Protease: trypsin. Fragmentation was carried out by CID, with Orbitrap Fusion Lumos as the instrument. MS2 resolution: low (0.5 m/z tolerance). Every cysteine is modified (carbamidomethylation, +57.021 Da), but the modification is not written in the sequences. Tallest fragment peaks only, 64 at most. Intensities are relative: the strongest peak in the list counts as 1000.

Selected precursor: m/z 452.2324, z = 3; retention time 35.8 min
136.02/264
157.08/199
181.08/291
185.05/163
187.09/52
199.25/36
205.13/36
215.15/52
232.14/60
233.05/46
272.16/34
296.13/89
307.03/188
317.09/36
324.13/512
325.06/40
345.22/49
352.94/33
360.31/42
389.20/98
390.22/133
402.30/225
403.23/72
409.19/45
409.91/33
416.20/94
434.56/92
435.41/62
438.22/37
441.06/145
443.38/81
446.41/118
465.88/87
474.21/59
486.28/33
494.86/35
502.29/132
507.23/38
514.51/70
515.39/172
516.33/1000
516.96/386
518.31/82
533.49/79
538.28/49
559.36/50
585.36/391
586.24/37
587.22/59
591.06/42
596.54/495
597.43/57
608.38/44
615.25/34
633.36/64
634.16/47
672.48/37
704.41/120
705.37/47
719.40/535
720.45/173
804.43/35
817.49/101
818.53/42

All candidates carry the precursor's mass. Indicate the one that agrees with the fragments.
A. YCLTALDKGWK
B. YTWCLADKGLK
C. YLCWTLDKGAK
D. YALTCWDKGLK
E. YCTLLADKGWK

Answer: E
Matching the b and y ions to the spectrum gives 10 for A, 2 for B, 3 for C, 2 for D and 13 for E.

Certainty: 99%
Peak annotations: immonium Y at 136.02, a2 at 296.13, b2 at 324.13, y3 at 390.22, parent-H2O+++ at 446.41, y8++ at 465.88, y9++ at 516.33, y4 at 518.31, b4 at 538.28, y10++ at 596.54, y6 at 704.41, y6 M+1 at 705.37, y7 at 817.49, y7 M+1 at 818.53